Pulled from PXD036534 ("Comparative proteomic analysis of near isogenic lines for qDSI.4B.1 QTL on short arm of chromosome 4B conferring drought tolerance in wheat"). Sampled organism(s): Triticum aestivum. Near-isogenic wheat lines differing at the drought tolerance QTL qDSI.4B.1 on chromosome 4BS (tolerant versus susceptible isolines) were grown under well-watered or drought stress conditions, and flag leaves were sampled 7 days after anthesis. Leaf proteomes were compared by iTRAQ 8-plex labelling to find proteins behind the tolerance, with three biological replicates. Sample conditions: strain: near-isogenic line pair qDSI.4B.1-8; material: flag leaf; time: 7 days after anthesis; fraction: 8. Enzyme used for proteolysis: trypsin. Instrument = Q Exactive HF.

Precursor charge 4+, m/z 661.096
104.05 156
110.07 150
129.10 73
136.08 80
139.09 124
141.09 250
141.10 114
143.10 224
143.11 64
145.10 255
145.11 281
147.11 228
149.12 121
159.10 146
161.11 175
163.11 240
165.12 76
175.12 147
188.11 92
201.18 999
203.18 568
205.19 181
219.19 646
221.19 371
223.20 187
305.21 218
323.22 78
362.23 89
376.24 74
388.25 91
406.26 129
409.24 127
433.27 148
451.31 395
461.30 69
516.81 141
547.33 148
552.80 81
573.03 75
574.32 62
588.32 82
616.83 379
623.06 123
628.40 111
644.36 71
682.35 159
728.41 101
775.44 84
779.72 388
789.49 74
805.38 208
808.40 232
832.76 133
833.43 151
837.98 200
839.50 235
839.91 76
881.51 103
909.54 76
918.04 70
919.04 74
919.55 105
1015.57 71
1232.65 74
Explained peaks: 104.05 (immonium M) | 305.21 (whole tag) | 409.24 (b4++) | 433.27 (b1) | 451.31 (y1) | 516.81 (y3++) | 552.80 (b7++) | 574.32 (y4++) | 588.32 (b8++) | 616.83 (b9++) | 682.35 (b10++) | 805.38 (b12++) | 839.91 (y10-NH3++) | 1015.57 (y3-NH3) | 1232.65 (b9)
Peptide: [iTRAQ8plex]-QLRDETGAGMMDC[Methylthio]K[iTRAQ8plex]K[iTRAQ8plex] (secure)
Monoisotopic mass: 2640.3624 Da
Bonds covered: 9 of 14
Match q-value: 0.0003
Source protein: Elongation factor Ts, mitochondrial (EFTS, A0A9R1KYH3)
Protein positions: 784-798
Species: Triticum aestivum
Order not shown by the fragments: L2-D4, E5-G7, C13-K14